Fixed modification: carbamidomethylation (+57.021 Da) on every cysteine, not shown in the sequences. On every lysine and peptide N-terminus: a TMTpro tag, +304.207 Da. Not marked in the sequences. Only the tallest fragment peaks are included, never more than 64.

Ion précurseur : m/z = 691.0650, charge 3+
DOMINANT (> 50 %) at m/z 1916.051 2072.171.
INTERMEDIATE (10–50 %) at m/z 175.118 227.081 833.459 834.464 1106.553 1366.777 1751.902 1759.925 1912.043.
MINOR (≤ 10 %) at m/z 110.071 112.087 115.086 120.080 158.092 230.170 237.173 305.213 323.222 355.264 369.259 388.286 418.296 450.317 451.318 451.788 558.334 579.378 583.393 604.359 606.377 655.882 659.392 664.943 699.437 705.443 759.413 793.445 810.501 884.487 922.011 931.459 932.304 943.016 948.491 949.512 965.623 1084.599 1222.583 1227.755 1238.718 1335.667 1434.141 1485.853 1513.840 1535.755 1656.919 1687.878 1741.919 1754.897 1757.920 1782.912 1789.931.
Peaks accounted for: y1 +R = 175.12; y5 = 558.33; y8 +AGF = 833.46; y9 +D = 948.49; y11 +SA = 1106.55; b1 2+ +K = 369.26; b3 +LD = 965.62; b6 +SAD = 1238.72; b8 +AG = 1366.78; b9 +F = 1513.84; y1-NH3 = 158.09; y9-NH3 = 931.46; a9 = 1485.85; imm R-NH3 = 112.09; imm F = 120.08; whole tag = 305.21
Possible identities:
- KLDSADAGFAAQLR: secure
Formula: C79[13C]14H153N21[15N]4O27
Calculated monoisotopic mass: 2070.1719 Da
Mass error: +0.6 ppm
Intensity explained: 25%
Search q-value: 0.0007

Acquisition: The protein sample was treated with trypsin for digestion. The instrument was Orbitrap Exploris 480. The software merged each recognised isotope cluster into one peak at charge 1.